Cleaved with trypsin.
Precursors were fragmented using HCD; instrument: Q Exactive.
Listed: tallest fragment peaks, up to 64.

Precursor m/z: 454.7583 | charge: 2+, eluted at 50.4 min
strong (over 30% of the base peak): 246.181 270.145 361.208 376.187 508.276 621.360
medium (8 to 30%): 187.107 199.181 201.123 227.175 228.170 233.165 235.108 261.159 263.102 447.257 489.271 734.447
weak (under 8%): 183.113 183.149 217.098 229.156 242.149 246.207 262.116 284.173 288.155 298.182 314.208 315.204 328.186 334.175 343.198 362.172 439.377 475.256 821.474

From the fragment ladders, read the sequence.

The neutral mass calculated from the precursor m/z 454.7583 and charge 2+ is 907.502 Da.

y ladder as read from the C-terminus, with water plus a proton (19.018) as the base:
y2 246.181: +227.163 = a mass that would fit K + V
y3 361.208: +115.027 = D
y4 508.276: +147.068 = F
y5 621.360: +113.084 = L/I
y6 734.447: +113.087 = L/I
y7 821.474: +87.027 = S
End of the y ladder to MH+: 87.04 = S

Reading, N- to C-terminus: SSLLFD<gap 227.163> (unresolved stretches are given as masses). L is written for L/I.

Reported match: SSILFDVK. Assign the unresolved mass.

VK accounts for the 227.163 gap (calc. 227.163).
Whole peptide: calculated 907.501 Da, measured 907.502.

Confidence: almost certain, 99%
What each peak is: 183.113 = internal-SI-H2O, 199.181 = internal-IL-CO, 201.123 = internal-SI, 227.175 = internal-IL, 228.170 = y2-H2O, 229.156 = y2-NH3, 233.165 = internal-LF-CO, 235.108 = internal-FD-CO, 246.181 = y2, 261.159 = internal-LF, 263.102 = internal-FD, 270.145 = b3-H2O, 288.155 = b3, 314.208 = internal-SIL, 343.198 = y3-H2O, 361.208 = y3, 362.172 = internal-FDV, 376.187 = internal-LFD, 475.256 = internal-LFDV, 489.271 = internal-ILFD, 508.276 = y4, 621.360 = y5, 734.447 = y6, 821.474 = y7